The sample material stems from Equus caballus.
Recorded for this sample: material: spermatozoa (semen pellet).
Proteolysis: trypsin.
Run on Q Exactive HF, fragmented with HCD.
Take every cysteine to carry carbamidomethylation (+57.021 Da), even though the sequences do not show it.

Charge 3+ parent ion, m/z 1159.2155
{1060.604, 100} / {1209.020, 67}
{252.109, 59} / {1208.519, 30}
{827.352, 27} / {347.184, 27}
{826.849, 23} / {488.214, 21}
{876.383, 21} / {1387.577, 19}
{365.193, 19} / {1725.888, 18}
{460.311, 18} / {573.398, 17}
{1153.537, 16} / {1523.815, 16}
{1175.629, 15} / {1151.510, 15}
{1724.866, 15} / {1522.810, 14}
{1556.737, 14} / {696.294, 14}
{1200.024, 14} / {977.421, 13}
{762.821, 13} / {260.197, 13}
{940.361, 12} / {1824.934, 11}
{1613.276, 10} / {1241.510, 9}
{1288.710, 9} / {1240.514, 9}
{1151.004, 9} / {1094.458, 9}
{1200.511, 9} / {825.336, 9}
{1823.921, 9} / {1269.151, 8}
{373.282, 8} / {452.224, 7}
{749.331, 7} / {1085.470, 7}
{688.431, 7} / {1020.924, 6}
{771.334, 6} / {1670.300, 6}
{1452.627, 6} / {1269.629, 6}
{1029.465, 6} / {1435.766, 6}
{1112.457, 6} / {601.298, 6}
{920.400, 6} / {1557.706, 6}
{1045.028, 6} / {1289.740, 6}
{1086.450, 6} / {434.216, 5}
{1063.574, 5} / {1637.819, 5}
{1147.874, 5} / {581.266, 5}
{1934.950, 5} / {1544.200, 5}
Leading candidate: HNLSEDEDTAQFHQVSDSFLDPQFDLSLLK
P(correct): 99%
Not ruled out: none found
Elemental formula: C153H227N39O54
Precursor mass error: +0.9 ppm
Explained intensity: 84%
Backbone bonds with an ion: 24 of 29
From protein: Kallikrein-1E2 (KLK1E2, Q6H321)
Taxon: Equus caballus
Precursor neutral mass: 3474.625 Da
Residues whose order the peaks leave open: H1-N2, T9-A10, P22-F24, L29-K30
Ions assigned: 1060.604 [y9], 1209.020 [b21^2+ isotope], 252.109 [b2], 1208.519 [b21^2+], 827.352 [b14^2+ isotope], 347.184 [b3-H2O], 826.849 [b14^2+], 488.214 [int DPQF], 876.383 [b15^2+], 1387.577 [b12], 365.193 [b3], 460.311 [y4], 573.398 [y5], 1153.537 [parent-NH3^3+], 1523.815 [y13 isotope], 1175.629 [y10], 1151.510 [b20^2+ isotope], 1724.866 [y15], 1522.810 [y13], 696.294 [b6], 977.421 [b17^2+], 762.821 [b13^2+], 260.197 [y2], 940.361 [b8], 1824.934 [y16 isotope], 1241.510 [b11 isotope], 1288.710 [y11], 1240.514 [b11], 1151.004 [b20^2+], 1094.458 [b19^2+], 825.336 [b7], 1823.921 [y16], 373.282 [y3], 452.224 [b4], 1085.470 [b19-H2O^2+], 688.431 [y6], 1020.924 [b18^2+], 1435.766 [y12], 1112.457 [b10], 601.298 [int PQFDL], 1045.028 [y18^2+], 434.216 [b4-H2O], 1637.819 [y14], 581.266 [b5], 1934.950 [y17-NH3]